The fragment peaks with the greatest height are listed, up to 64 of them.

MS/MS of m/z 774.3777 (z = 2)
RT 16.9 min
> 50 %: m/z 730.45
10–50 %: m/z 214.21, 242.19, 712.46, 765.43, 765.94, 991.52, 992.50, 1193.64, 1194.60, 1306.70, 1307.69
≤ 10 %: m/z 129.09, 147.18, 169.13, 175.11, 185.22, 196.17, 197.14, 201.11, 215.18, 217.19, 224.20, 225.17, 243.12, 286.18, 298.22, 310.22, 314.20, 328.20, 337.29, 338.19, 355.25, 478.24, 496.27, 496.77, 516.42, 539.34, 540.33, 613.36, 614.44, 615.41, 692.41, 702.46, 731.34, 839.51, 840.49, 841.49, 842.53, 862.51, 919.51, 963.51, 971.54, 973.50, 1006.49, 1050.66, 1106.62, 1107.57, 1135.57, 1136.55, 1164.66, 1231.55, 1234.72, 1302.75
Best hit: QIISDPSDTIDSEK [very strong, 99%]
Molecular formula: C64H106N16O28
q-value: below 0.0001
Protein match: Phosphate ABC transporter, ATPase subunit (Nmar_0483, A9A193)
Location: 14-27
Taxon: Nitrosopumilus maritimus
Peak assignments: 129.09 is y1-18; 147.18 is y1; 214.21 is a2; 224.20 is b2-18; 242.19 is b2; 337.29 is b3-18; 338.19 is b3-17; 355.25 is b3; 478.24 is y4; 496.27 is y9^2; 539.34 is b5-18; 692.41 is y6; 765.43 is prec-18^2; 839.51 is b8-17; 973.50 is y9-18; 991.52 is y9; 992.50 is y9+i; 1106.62 is y10; 1107.57 is y10+i; 1193.64 is y11; 1194.60 is y11+i; 1306.70 is y12; 1307.69 is y12+i

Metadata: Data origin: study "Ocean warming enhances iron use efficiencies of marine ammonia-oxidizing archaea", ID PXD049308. Sample organism: Nitrosopumilus maritimus SCM1. Experimental condition: strain: SCM1; material: whole cells; medium: trace metal clean medium with 1 mM ammonia. Digestion was done with trypsin. Spectra were acquired on Orbitrap Fusion. The fragment scans are low resolution (about ±0.5 m/z).